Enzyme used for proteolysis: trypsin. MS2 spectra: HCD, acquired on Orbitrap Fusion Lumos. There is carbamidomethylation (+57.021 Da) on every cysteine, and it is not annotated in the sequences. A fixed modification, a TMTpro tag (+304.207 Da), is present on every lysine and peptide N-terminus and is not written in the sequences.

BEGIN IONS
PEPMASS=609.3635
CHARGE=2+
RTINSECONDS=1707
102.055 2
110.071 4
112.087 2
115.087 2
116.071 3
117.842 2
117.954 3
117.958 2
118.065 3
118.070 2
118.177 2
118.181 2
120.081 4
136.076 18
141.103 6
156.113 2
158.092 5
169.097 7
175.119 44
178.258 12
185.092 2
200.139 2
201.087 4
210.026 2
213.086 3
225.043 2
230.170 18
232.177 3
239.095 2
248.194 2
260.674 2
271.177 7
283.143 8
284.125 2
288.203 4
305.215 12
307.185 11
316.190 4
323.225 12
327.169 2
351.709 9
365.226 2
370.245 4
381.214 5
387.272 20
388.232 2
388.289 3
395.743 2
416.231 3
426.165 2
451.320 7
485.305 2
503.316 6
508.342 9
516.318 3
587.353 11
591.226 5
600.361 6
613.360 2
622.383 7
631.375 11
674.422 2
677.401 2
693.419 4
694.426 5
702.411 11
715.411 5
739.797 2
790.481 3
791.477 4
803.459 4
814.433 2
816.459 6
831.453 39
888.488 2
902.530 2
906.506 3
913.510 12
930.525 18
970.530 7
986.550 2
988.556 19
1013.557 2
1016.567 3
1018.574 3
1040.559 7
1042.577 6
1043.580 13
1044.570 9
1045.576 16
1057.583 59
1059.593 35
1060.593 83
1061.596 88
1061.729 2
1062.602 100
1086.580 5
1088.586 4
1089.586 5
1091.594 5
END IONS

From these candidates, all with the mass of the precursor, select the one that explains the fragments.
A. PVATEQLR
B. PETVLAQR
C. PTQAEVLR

(C)
How many b and y ions match? 4 for A, 2 for B and 12 for C.

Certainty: almost certain, 99%
Identified fragments: 175.119 (y1); 831.453 (b5); 387.272 (y3); 930.525 (b6); 305.215 (intact tag); 631.375 (b3); 702.411 (b4); 587.353 (y5); 271.177 (y2-NH3); 816.459 (y7); 503.316 (b2); 600.361 (parent-H2O^2); 715.411 (y6); 158.092 (y1-NH3); 288.203 (y2); 370.245 (y3-NH3); 803.459 (a5); 516.318 (y4); 112.087 (imm(R-NH3)); 102.055 (imm(E)); 902.530 (a6); 674.422 (a4); 814.433 (b5-NH3); 485.305 (b2-H2O); 613.360 (b3-H2O)